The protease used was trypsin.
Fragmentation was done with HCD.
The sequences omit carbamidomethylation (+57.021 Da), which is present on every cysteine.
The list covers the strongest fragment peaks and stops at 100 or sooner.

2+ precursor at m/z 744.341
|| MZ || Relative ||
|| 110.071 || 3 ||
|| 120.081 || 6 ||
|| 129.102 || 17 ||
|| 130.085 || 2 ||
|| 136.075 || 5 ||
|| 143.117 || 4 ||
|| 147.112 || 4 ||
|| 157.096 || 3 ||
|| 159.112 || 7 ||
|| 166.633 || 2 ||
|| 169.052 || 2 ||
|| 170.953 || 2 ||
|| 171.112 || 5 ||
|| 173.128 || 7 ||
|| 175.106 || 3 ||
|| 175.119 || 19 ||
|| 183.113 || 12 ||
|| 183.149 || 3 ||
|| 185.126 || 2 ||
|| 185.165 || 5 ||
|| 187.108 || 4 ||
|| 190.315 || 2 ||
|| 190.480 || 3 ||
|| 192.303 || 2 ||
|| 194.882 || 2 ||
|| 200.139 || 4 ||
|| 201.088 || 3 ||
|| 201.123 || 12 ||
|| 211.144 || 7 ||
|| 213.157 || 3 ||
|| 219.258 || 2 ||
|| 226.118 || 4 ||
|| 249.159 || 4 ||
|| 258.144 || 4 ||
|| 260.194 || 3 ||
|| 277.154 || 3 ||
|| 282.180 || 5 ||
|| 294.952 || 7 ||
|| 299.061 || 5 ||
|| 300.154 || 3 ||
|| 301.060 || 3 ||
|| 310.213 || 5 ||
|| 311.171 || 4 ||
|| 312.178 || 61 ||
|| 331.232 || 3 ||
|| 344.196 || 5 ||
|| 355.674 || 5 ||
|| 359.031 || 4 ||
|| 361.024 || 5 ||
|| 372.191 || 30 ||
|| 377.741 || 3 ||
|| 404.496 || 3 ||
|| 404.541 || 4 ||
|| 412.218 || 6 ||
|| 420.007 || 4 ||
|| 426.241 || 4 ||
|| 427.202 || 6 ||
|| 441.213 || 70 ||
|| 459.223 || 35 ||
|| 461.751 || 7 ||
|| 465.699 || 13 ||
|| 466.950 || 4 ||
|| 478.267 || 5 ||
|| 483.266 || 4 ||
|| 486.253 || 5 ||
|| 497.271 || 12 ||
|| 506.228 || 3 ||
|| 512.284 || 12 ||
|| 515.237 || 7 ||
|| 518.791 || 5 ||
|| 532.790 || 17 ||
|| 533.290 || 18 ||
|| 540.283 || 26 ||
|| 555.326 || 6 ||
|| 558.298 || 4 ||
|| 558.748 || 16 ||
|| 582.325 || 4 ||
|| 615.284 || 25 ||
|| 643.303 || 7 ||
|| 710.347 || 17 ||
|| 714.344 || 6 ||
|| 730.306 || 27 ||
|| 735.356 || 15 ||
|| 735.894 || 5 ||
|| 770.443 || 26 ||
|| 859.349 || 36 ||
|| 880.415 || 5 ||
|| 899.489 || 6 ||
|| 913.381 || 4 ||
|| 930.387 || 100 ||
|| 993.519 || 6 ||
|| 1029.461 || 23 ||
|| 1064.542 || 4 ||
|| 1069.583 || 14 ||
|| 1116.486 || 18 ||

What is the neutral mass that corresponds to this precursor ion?
First m/z − 1.00728, then × 2: 1486.667 Da.

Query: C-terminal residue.
It is arginine (R).

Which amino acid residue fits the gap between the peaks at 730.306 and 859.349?
The gap comes to 129.043. The residue that fits is glutamate (E), residue mass 129.043.

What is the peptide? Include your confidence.
1. (pyro)-QFLSVAEDTSDHR - 99%

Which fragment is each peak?
175.12 y1; 312.18 y2; 427.20 y3; 615.28 y5; 730.31 y6; 859.35 y7; 930.39 y8; 465.70 y8++; 1029.46 y9; 515.24 y9++; 1116.49 y10; 558.75 y10++; 372.19 b3; 459.22 b4; 558.30 b5; 506.23 y9-H2O++; 441.21 b4-H2O; 540.28 b5-H2O; 344.20 a3; 143.12 int. VA-CO; 159.11 int. SV-CO; 171.11 int. VA; 173.13 int. LS-CO; 183.11 int. LS-H2O; 187.11 int. SV; 201.09 int. AE; 201.12 int. LS; 258.14 int. SVA; 300.15 int. VAE; 110.07 imm. H; 120.08 imm. F

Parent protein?
HEAT repeat-containing protein 6 (HEATR6, Q6AI08), residues 490 to 502.